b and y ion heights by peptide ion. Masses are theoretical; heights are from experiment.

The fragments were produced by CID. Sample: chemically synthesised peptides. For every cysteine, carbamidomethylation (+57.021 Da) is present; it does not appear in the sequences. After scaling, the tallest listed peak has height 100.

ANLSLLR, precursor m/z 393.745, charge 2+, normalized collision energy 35
175.12 : 8% <y1>; 186.09 : 47% <b2>; 244.66 : 1% <y4++>; 288.20 : 18% <y2>;
299.17 : 40% <b3>; 301.21 : 7% <y5++>; 358.23 : 9% <y6++>; 386.20 : 9% <b4>;
401.29 : 54% <y3>; 488.32 : 100% <y4>; 499.29 : 4% <b5>; 601.40 : 85% <y5>;
612.37 : 3% <b6>; 715.45 : 1% <y6>

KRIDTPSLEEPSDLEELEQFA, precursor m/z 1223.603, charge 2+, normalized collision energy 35
365.18 : 1% <y3>; 398.29 : 1% <b3>; 494.22 : 1% <y4>; 513.31 : 21% <b4>;
585.31 : 1% <b10++>; 607.31 : 2% <y5>; 614.36 : 7% <b5>; 677.35 : 1% <b12++>;
711.41 : 1% <b6>; 734.87 : 1% <b13++>; 736.35 : 2% <y6>; 791.41 : 1% <b14++>;
798.45 : 4% <b7>; 865.39 : 1% <y7>; 911.53 : 16% <b8>; 920.45 : 5% <b16++>;
976.99 : 16% <b17++>; 978.48 : 8% <y8>; 1040.57 : 44% <b9>; 1041.52 : 61% <b18++>;
1093.50 : 1% <y9>; 1105.54 : 62% <b19++>; 1159.56 : 4% <y20++>; 1169.62 : 100% <b10>;
1179.08 : 90% <b20++>; 1180.54 : 3% <y10>; 1266.67 : 2% <b11>; 1277.59 : 29% <y11>;
1353.70 : 2% <b12>; 1406.63 : 6% <y12>; 1468.73 : 47% <b13>; 1535.67 : 2% <y13>;
1581.81 : 9% <b14>; 1648.76 : 2% <y14>; 1710.85 : 15% <b15>; 1735.79 : 1% <y15>;
1832.84 : 11% <y16>; 1839.90 : 10% <b16>; 1933.89 : 15% <y17>; 1952.98 : 6% <b17>

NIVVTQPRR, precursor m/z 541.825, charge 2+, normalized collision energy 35
175.12 : 23% <y1>; 228.13 : 43% <b2>; 278.67 : 1% <y4++>; 327.20 : 62% <b3>;
329.19 : 10% <y5++>; 331.22 : 1% <y2>; 378.73 : 15% <y6++>; 426.27 : 9% <b4>;
428.26 : 100% <y7++>; 428.27 : 100% <y3>; 484.80 : 17% <y8++>; 527.32 : 4% <b5>;
556.33 : 10% <y4>; 655.38 : 2% <b6>; 657.38 : 33% <y5>; 752.43 : 1% <b7>;
756.45 : 33% <y6>; 855.52 : 26% <y7>; 908.53 : 36% <b8>; 968.60 : 1% <y8>

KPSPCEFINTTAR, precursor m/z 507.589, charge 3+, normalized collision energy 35
157.10 : 1% <b3++>; 174.11 : 1% <y3++>; 175.12 : 2% <y1>; 205.62 : 1% <b4++>;
224.63 : 1% <y4++>; 226.15 : 13% <b2>; 246.16 : 4% <y2>; 281.65 : 7% <y5++>;
285.64 : 3% <b5++>; 313.19 : 10% <b3>; 338.19 : 7% <y6++>; 347.20 : 12% <y3>;
350.16 : 14% <b6++>; 410.24 : 5% <b4>; 411.73 : 14% <y7++>; 423.69 : 29% <b7++>;
448.25 : 22% <y4>; 476.25 : 2% <y8++>; 480.24 : 100% <b8++>; 537.26 : 15% <b9++>;
556.26 : 3% <y9++>; 562.29 : 89% <y5>; 570.27 : 5% <b5>; 587.78 : 12% <b10++>;
604.79 : 14% <y10++>; 638.31 : 5% <b11++>; 648.31 : 27% <y11++>; 675.38 : 30% <y6>;
696.83 : 2% <y12++>; 699.31 : 19% <b6>; 822.45 : 12% <y7>; 846.38 : 25% <b7>;
951.49 : 1% <y8>; 959.47 : 9% <b8>; 1073.51 : 1% <b9>; 1111.52 : 1% <y9>

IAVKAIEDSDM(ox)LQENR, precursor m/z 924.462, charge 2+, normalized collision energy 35
284.20 : 4% <b3>; 289.16 : 11% <y2>; 412.29 : 16% <b4>; 418.20 : 12% <y3>;
483.33 : 37% <b5>; 521.77 : 4% <b10++>; 546.26 : 30% <y4>; 562.24 : 1% <y9++>;
595.29 : 3% <b11++>; 596.41 : 30% <b6>; 659.35 : 16% <y5>; 683.30 : 2% <y11++>;
715.86 : 1% <b13++>; 718.82 : 4% <y12++>; 725.46 : 38% <b7>; 782.87 : 92% <y13++>;
806.38 : 64% <y6>; 832.40 : 41% <y14++>; 837.41 : 4% <b15++>; 840.48 : 70% <b8>;
867.92 : 17% <y15++>; 927.51 : 2% <b9>; 1008.44 : 85% <y8>; 1042.54 : 53% <b10>;
1123.47 : 68% <y9>; 1189.58 : 16% <b11>; 1252.51 : 100% <y10>; 1302.66 : 28% <b12>;
1365.60 : 63% <y11>; 1430.72 : 22% <b13>; 1436.63 : 70% <y12>; 1559.76 : 14% <b14>;
1564.73 : 3% <y13>; 1673.81 : 7% <b15>

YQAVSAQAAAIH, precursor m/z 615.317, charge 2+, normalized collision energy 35
269.16 : 2% <y2>; 292.13 : 47% <b2>; 340.20 : 16% <y3>; 341.19 : 2% <y7++>;
363.17 : 33% <b3>; 384.70 : 1% <y8++>; 411.24 : 9% <y4>; 434.24 : 12% <y9++>;
462.23 : 24% <b4>; 469.76 : 1% <y10++>; 482.27 : 10% <y5>; 533.79 : 3% <y11++>;
549.27 : 5% <b5>; 610.33 : 1% <y6>; 620.30 : 1% <b6>; 681.37 : 19% <y7>;
748.36 : 4% <b7>; 768.40 : 79% <y8>; 819.40 : 5% <b8>; 867.47 : 35% <y9>;
890.44 : 16% <b9>; 938.51 : 100% <y10>; 961.47 : 3% <b10>; 1066.56 : 1% <y11>;
1074.56 : 5% <b11>

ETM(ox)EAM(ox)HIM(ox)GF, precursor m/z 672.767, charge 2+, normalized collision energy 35
223.11 : 49% <y2>; 231.10 : 2% <b2>; 370.14 : 74% <y3>; 378.13 : 4% <b3>;
384.16 : 1% <y6++>; 483.23 : 16% <y4>; 484.20 : 4% <y8++>; 488.20 : 8% <b8++>;
507.18 : 8% <b4>; 557.72 : 74% <y9++>; 561.72 : 100% <b9++>; 578.21 : 6% <b5>;
590.23 : 32% <b10++>; 608.25 : 5% <y10++>; 620.29 : 62% <y5>; 725.25 : 8% <b6>;
767.32 : 63% <y6>; 838.36 : 58% <y7>; 862.31 : 6% <b7>; 967.40 : 42% <y8>;
975.39 : 39% <b8>; 1114.44 : 6% <y9>; 1122.43 : 9% <b9>; 1179.45 : 2% <b10>;
1215.48 : 1% <y10>

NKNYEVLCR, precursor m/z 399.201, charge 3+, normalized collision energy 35
168.08 : 1% <y2++>; 175.12 : 4% <y1>; 179.10 : 1% <b3++>; 224.62 : 24% <y3++>;
243.15 : 2% <b2>; 260.63 : 1% <b4++>; 274.15 : 30% <y4++>; 325.15 : 83% <b5++>;
335.15 : 37% <y2>; 338.68 : 2% <y5++>; 357.19 : 4% <b3>; 374.68 : 77% <b6++>;
420.21 : 1% <y6++>; 431.23 : 14% <b7++>; 448.23 : 100% <y3>; 477.23 : 8% <y7++>;
511.24 : 3% <b8++>; 520.25 : 7% <b4>; 541.28 : 4% <y8++>; 547.30 : 60% <y4>;
649.29 : 41% <b5>; 676.34 : 1% <y5>; 748.36 : 15% <b6>; 861.45 : 1% <b7>;
953.45 : 1% <y7>; 1081.55 : 1% <y8>

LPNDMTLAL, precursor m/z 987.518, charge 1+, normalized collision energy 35
316.22 : 1% <y3>; 325.19 : 3% <b3>; 417.27 : 3% <y4>; 440.21 : 17% <b4>;
548.31 : 1% <y5>; 571.25 : 19% <b5>; 663.34 : 1% <y6>; 672.30 : 52% <b6>;
777.38 : 3% <y7>; 785.39 : 79% <b7>; 856.42 : 100% <b8>; 874.43 : 18% <y8>

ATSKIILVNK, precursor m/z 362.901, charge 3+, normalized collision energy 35
131.08 : 1% <y2++>; 147.11 : 16% <y1>; 173.09 : 16% <b2>; 180.62 : 4% <y3++>;
194.61 : 1% <b4++>; 237.16 : 27% <y4++>; 251.16 : 2% <b5++>; 260.12 : 3% <b3>;
261.16 : 11% <y2>; 293.70 : 58% <y5++>; 307.70 : 24% <b6++>; 350.24 : 18% <y6++>;
360.22 : 1% <y3>; 388.22 : 5% <b4>; 413.77 : 7% <b8++>; 414.29 : 11% <y7++>;
457.81 : 100% <y8++>; 470.79 : 8% <b9++>; 473.31 : 95% <y4>; 501.30 : 17% <b5>;
508.33 : 41% <y9++>; 586.39 : 5% <y5>; 614.39 : 18% <b6>; 699.48 : 2% <y6>;
727.47 : 3% <b7>; 826.54 : 2% <b8>; 827.57 : 1% <y7>; 914.60 : 1% <y8>

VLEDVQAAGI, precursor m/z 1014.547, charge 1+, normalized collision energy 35
342.20 : 1% <b3>; 457.23 : 3% <b4>; 459.26 : 7% <y5>; 556.30 : 4% <b5>;
558.32 : 1% <y6>; 673.35 : 1% <y7>; 684.36 : 14% <b6>; 755.39 : 36% <b7>;
802.39 : 3% <y8>; 826.43 : 100% <b8>; 883.45 : 43% <b9>; 915.48 : 1% <y9>

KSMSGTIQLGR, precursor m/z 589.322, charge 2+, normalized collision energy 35
175.12 : 2% <y1>; 216.13 : 4% <b2>; 232.14 : 5% <y2>; 246.12 : 1% <b5++>;
296.64 : 1% <b6++>; 344.21 : 1% <y6++>; 345.22 : 8% <y3>; 347.17 : 3% <b3>;
353.18 : 1% <b7++>; 416.24 : 7% <y8++>; 417.21 : 3% <b8++>; 434.21 : 3% <b4>;
473.28 : 17% <y4>; 481.76 : 1% <y9++>; 491.23 : 3% <b5>; 502.27 : 2% <b10++>;
525.27 : 9% <y10++>; 586.37 : 1% <y5>; 687.41 : 14% <y6>; 705.36 : 7% <b7>;
744.44 : 32% <y7>; 831.47 : 50% <y8>; 833.42 : 9% <b8>; 946.50 : 5% <b9>;
962.51 : 49% <y9>; 1003.52 : 5% <b10>; 1049.54 : 100% <y10>

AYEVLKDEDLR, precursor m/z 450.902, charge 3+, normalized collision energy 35
175.12 : 1% <y1>; 202.12 : 1% <y3++>; 235.11 : 17% <b2>; 288.20 : 12% <y2>;
324.15 : 1% <y5++>; 352.70 : 3% <b6++>; 364.15 : 5% <b3>; 388.20 : 4% <y6++>;
403.23 : 1% <y3>; 410.22 : 1% <b7++>; 444.74 : 9% <y7++>; 463.22 : 2% <b4>;
474.74 : 1% <b8++>; 494.28 : 19% <y8++>; 532.25 : 4% <b9++>; 532.27 : 4% <y4>;
558.80 : 100% <y9++>; 576.30 : 2% <b5>; 588.79 : 1% <b10++>; 640.33 : 6% <y10++>;
647.30 : 4% <y5>; 704.40 : 1% <b6>; 775.39 : 1% <y6>; 819.42 : 1% <b7>;
888.48 : 1% <y7>